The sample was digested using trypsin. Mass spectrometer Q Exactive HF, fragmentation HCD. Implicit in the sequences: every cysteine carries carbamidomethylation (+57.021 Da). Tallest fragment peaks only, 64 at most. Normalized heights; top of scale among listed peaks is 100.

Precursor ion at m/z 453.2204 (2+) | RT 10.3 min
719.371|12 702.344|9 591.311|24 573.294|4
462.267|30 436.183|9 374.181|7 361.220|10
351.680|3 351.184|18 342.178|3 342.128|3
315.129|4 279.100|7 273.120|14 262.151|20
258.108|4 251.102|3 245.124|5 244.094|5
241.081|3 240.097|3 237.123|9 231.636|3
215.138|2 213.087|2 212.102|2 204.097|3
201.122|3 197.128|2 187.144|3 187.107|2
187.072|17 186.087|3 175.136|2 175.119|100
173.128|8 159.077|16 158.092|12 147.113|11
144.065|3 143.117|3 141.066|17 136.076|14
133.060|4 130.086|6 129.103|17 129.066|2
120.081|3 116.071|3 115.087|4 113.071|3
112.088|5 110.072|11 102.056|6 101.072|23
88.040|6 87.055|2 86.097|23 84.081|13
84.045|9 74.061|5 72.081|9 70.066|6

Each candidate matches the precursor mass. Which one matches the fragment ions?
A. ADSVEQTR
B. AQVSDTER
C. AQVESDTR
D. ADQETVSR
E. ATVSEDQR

(D)
Tally of matched b and y ions: 3 for A, 1 for B, 1 for C, 9 for D and 1 for E.

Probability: 0.99
Peak assignments:
imm V 72.081
imm T 74.061
imm E-H2O 84.045
imm D 88.040
imm Q 101.072
imm E 102.056
imm R-NH3 112.088
y1-NH3 158.092
a2 159.077
int(TV-CO) 173.128
y1 175.119
b2 187.072
int(VS) 187.107
int(TV) 201.122
y4++ 231.636
int(QE-H2O) 240.097
int(DQ) 244.094
y2-NH3 245.124
int(QE) 258.108
y2 262.151
b3 315.129
y6-H2O++ 351.184
y3 361.220
y4 462.267
y5-H2O 573.294
y5 591.311
y6-NH3 702.344
y6 719.371